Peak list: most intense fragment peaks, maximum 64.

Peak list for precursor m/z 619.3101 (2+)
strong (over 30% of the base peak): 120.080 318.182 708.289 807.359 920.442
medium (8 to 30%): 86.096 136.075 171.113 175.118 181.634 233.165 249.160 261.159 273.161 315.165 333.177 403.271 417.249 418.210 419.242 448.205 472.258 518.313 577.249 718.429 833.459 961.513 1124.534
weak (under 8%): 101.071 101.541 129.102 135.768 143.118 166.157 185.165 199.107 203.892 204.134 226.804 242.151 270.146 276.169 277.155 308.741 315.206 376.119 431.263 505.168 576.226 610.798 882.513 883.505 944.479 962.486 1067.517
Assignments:
204.134	y2 +GK
333.177	y3 +E
448.205	y4 +D
577.249	y5 +E
708.289	y6 +M
807.359	y7 +V
920.442	y8 +I
1067.517	y9 +F
1124.534	y10 +G
171.113	b2 +LG
318.182	b3 +F
431.263	b4 +I
129.102	y1-H2O
315.165	y3-H2O
143.118	a2
403.271	a4
610.798	precursor-NH3(2+)
233.165	internal-FI-CO
261.159	internal-FI
376.119	internal-MED
417.249	internal-GFIV
86.096	immonium L/I
120.080	immonium F
Assignment: LGFIVMEDEGK
Est. probability: 0.99
Modifications: none
Molecular formula: C55H88N12O18S
Calculated mass: 1236.6060 Da
Intensity explained: 66%
Probable co-eluting peptide: YLQDSIVLMR [z=2] - y1 175.118, b2 277.155, y3 419.242, y4 518.313, y6 718.429, y7 833.459, y8 961.513

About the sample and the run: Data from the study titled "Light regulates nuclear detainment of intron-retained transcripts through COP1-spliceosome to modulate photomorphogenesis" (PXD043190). Organism: Arabidopsis thaliana. Recorded for this sample: genotype: DCS1 overexpression (YFP tag); treatment: immunoprecipitation bait DCS1 (YFP tag). Digestion enzyme: trypsin. Acquisition details: instrument Orbitrap Fusion, fragmentation HCD.